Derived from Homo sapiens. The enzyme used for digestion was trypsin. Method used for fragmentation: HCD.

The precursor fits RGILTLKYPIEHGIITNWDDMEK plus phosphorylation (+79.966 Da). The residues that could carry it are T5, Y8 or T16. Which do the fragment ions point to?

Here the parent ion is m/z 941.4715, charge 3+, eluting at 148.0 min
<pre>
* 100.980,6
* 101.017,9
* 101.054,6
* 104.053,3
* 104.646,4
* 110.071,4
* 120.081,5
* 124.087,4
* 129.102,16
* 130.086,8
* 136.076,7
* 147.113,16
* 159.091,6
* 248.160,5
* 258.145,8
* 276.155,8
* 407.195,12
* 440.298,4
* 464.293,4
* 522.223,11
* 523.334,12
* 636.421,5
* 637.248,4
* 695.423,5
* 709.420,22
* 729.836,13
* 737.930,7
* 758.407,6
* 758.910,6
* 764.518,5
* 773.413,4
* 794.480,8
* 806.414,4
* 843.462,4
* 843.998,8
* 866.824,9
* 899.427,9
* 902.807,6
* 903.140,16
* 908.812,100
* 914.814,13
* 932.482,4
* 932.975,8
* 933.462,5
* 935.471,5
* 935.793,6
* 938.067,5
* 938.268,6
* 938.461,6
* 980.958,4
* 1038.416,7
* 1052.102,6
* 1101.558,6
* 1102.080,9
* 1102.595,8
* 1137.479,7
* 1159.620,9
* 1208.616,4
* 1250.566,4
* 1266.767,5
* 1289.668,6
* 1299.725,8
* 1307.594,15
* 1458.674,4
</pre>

y16^2+ at 980.958 and y18^2+ at 1101.558 can be explained by T5 but not by Y8. The evidence from y12^2+ at 729.836, y15^2+ at 899.427 and y8 at 1038.416 fits T5 and not T16. The site is T5, and the peptide is written RGILT(ph)LKYPIEHGIITNWDDMEK.

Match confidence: near certain, 98%
Assignments: 147.113 (y1); 276.155 (y2); 407.195 (y3); 522.223 (y4); 637.248 (y5); 1038.416 (y8); 1458.674 (y12); 729.836 (y12^2+); 899.427 (y15^2+); 980.958 (y16^2+); 1101.558 (y18^2+); 440.298 (b4); 1208.616 (b20^2+); 129.102 (y1-H2O); 130.086 (y1-NH3); 258.145 (y2-H2O); 523.334 (b5-H3PO4); 636.421 (b6-H3PO4); 764.518 (b7-H3PO4); 464.293 (b8-H3PO4^2+); 1266.767 (b11-H3PO4); 843.998 (b15-H3PO4^2+); 1159.620 (b20-H3PO4^2+); 1289.668 (b22-H3PO4^2+); 908.812 (precursor-H3PO4^3+); 935.471 (precursor-H2O^3+); 935.793 (precursor-NH3^3+); 104.053 (immonium M); 110.071 (immonium H); 136.076 (immonium Y); 159.091 (immonium W)